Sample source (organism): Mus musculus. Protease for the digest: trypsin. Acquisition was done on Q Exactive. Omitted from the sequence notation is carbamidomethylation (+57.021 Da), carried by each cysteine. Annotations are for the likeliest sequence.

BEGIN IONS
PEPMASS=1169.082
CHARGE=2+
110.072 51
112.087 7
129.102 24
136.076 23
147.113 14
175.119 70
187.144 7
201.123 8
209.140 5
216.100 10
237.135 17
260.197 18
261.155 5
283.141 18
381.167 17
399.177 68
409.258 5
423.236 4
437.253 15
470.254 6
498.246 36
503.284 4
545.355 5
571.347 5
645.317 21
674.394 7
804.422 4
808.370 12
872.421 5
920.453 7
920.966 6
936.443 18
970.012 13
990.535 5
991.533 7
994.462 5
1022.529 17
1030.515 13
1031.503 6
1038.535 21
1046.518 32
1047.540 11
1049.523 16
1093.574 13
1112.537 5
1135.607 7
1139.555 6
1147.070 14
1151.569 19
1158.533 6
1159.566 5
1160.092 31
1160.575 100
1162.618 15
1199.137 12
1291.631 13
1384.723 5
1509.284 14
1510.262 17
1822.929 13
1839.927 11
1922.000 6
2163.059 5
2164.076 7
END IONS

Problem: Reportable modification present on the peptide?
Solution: The answer is no.

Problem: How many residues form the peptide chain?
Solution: 19 amino acid residues.

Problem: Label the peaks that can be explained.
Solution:
  110.072 H immonium
  112.087 R-NH3 immonium
  136.076 Y immonium
  175.119 y1
  209.140 internal HV-CO
  237.135 internal HV
  381.167 b3-H2O
  399.177 b3
  470.254 a4
  498.246 b4
  545.355 y4
  645.317 b5
  674.394 y5
  808.370 b6
  920.453 y15^2
  936.443 b7
  970.012 y16^2
  1031.503 b8-H2O
  1038.535 y17^2
  1046.518 y9
  1049.523 b8
  1158.533 y10-NH3
  1160.092 parent-H2O^2
  1160.575 parent-NH3^2
  1162.618 b9
  1291.631 b10
  1384.723 y12-NH3
  1822.929 y15-NH3
  1839.927 y15
  1922.000 y16-NH3
  2163.059 b18
  2164.076 b18 13C

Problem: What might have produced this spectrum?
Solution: NFHVFYQLLEGGEEETLRR
How sure: 0.99

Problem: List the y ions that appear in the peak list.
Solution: y1, y4, y5, y9, y15, y16 and y17.

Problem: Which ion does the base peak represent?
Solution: The ion at m/z 1160.575 is parent-NH3^2, corresponding to the whole peptide after loss of ammonia.

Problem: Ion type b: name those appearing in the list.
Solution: b3, b4, b5, b6, b7, b8, b9, b10 and b18.